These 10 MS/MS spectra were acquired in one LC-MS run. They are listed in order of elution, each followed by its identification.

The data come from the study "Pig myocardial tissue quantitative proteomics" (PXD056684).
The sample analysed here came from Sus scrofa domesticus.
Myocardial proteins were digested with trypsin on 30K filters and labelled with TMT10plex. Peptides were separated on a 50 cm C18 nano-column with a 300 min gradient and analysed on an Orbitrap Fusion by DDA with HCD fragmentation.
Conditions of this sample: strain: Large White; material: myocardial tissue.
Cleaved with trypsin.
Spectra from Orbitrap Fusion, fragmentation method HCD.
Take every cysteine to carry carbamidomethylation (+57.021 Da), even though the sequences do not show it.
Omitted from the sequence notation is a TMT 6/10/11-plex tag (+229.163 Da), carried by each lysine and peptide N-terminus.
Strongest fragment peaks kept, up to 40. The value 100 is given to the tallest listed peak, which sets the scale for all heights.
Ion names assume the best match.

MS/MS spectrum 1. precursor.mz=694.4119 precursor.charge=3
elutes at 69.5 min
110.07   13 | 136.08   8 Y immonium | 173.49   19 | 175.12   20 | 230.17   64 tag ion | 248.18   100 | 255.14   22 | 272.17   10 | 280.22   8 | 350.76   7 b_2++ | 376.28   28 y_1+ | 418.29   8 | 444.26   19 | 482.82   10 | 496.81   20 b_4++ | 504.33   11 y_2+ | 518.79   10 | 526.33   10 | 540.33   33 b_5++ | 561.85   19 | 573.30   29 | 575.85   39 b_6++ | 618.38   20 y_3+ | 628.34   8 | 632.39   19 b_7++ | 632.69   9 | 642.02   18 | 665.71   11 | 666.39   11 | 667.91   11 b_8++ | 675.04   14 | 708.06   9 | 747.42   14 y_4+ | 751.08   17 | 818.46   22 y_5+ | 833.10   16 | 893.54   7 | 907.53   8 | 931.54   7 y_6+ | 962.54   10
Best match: KLYESALAENQK
Chance of being right: 99%
Intensity explained: 41%

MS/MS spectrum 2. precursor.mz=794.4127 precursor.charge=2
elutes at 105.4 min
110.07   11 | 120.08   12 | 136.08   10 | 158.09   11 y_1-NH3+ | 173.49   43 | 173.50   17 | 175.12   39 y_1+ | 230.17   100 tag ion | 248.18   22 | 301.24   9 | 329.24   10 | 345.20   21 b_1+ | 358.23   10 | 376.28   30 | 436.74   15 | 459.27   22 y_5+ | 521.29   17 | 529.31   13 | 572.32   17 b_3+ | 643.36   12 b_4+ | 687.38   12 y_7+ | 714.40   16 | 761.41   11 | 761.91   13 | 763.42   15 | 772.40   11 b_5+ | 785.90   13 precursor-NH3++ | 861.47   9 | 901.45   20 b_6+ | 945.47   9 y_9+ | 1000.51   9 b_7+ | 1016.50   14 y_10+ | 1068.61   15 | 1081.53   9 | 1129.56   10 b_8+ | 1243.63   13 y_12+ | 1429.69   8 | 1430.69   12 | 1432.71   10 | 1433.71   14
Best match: DNLAEEVEGVAGR
Chance of being right: 99%
Intensity explained: 48%

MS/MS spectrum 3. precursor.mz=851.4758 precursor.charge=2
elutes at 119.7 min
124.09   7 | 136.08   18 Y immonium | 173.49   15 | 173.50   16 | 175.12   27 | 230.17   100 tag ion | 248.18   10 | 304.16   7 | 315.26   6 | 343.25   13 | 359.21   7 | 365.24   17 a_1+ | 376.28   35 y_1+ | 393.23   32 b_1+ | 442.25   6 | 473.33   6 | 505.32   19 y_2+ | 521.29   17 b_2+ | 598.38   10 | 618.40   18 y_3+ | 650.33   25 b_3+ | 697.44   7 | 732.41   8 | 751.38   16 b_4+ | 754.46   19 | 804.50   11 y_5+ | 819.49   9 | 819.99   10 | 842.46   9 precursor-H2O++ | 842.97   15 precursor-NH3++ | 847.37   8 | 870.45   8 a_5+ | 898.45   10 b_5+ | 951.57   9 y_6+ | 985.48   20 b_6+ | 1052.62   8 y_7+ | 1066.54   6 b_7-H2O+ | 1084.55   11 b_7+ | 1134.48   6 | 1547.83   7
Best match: YQETFSVIEK
Chance of being right: 99%
Intensity explained: 66%

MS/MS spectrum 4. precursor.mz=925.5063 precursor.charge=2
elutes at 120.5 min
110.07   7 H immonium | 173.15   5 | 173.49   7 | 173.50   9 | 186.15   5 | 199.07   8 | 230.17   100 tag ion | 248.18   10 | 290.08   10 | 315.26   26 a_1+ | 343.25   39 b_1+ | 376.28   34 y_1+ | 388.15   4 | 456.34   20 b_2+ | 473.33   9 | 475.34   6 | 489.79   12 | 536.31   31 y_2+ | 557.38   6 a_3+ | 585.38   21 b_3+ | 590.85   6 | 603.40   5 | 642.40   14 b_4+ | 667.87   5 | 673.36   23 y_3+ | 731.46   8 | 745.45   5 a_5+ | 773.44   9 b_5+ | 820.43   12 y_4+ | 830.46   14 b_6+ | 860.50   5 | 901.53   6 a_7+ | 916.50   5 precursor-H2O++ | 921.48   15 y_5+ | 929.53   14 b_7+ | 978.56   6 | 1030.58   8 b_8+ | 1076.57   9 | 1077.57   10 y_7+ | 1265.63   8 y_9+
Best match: ILEGMGVTFHCK
Chance of being right: 99%
Intensity explained: 77%

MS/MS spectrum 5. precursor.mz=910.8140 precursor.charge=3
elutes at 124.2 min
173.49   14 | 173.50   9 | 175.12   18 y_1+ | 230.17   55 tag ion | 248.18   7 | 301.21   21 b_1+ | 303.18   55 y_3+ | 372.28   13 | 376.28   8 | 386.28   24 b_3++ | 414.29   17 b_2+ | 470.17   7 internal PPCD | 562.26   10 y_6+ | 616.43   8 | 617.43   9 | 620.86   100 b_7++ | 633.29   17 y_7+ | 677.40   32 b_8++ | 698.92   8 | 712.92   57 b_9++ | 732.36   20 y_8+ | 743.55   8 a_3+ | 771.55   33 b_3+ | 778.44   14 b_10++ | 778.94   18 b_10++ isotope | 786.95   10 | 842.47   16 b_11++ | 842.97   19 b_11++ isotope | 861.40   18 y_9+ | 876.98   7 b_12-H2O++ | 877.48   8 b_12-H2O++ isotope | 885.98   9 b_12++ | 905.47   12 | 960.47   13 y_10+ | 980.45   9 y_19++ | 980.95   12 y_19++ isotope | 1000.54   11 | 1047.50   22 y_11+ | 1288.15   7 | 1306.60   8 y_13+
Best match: ALKPPCDLAMQSVEVAGSDGAR
Chance of being right: 99%
Intensity explained: 85% | Organism: Sus scrofa

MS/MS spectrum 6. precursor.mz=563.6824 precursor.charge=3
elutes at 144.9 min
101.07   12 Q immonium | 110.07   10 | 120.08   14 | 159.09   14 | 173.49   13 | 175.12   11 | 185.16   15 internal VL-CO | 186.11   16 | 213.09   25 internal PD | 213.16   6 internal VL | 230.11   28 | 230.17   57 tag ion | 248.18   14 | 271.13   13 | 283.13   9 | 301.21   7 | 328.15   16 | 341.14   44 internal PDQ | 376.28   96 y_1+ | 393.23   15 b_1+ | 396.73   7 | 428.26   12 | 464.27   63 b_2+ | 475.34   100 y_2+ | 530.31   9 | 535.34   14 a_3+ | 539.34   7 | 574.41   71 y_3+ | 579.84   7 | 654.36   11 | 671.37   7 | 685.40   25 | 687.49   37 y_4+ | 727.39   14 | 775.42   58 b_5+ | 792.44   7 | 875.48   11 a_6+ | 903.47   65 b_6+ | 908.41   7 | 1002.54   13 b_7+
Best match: YAVPDQVLVVK
Chance of being right: 99%
Intensity explained: 72%

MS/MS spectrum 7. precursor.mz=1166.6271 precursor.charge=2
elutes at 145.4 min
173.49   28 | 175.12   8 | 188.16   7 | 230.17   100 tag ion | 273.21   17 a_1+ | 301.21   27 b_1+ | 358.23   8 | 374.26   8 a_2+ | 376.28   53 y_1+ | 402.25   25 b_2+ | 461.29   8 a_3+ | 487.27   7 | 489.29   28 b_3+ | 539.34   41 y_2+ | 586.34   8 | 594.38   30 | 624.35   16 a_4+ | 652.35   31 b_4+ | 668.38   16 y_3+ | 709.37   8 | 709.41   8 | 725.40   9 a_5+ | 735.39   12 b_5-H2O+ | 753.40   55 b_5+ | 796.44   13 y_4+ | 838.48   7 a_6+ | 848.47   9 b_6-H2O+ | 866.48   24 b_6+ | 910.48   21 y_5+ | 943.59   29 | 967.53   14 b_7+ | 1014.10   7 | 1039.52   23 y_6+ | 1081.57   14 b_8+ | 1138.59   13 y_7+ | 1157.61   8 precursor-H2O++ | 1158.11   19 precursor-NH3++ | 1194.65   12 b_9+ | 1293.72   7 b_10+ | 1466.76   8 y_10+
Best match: ATSYTITNLVENQEYK
Chance of being right: 99%
Intensity explained: 81%

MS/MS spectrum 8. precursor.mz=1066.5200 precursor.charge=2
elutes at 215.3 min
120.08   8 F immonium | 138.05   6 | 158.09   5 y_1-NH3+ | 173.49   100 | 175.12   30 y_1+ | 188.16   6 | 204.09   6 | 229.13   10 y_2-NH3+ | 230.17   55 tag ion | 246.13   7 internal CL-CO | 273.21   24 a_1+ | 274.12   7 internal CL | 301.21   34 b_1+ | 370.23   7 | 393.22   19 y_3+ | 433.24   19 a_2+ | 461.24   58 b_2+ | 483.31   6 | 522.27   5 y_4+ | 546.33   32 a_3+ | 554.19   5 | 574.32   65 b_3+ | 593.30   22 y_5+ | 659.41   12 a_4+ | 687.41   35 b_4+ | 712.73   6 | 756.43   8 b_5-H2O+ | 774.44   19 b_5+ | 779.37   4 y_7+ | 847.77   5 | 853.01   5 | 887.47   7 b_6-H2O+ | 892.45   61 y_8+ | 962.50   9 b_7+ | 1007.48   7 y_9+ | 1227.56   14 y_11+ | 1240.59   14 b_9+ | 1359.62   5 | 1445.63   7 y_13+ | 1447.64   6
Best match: ACLISMGYDLGEAEFAR
Chance of being right: 99%
Intensity explained: 78% | Organism: Sus scrofa

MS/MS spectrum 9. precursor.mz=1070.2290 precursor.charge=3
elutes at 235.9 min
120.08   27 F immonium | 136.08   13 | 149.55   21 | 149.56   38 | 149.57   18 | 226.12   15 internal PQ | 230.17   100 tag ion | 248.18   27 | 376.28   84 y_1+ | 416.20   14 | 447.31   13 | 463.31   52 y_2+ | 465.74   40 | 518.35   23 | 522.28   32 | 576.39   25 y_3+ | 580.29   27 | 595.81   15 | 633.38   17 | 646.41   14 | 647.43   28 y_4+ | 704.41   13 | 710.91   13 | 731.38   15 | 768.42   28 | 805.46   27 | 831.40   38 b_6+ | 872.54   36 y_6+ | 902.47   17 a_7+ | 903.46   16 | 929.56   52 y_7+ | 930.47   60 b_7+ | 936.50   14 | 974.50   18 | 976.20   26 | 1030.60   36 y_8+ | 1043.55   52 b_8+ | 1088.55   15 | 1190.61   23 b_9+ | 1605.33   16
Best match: QGAACNVLFLNSVDMESLTGPQAISK
Chance of being right: 90%
Intensity explained: 56%

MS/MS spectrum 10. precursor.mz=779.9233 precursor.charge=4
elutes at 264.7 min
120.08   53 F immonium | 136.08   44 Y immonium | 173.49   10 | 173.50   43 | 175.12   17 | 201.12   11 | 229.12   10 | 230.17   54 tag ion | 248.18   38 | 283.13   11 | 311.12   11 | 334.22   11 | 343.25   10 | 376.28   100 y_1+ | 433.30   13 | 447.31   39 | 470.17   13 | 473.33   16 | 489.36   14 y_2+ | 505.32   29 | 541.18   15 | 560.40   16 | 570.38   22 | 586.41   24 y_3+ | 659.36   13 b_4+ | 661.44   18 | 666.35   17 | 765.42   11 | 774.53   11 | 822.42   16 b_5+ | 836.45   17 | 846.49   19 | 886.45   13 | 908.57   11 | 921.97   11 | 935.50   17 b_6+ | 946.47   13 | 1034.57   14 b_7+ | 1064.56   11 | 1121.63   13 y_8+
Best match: ESVNYLVSQQNMFLIPTSYSPLK
Chance of being right: 90%
Intensity explained: 43%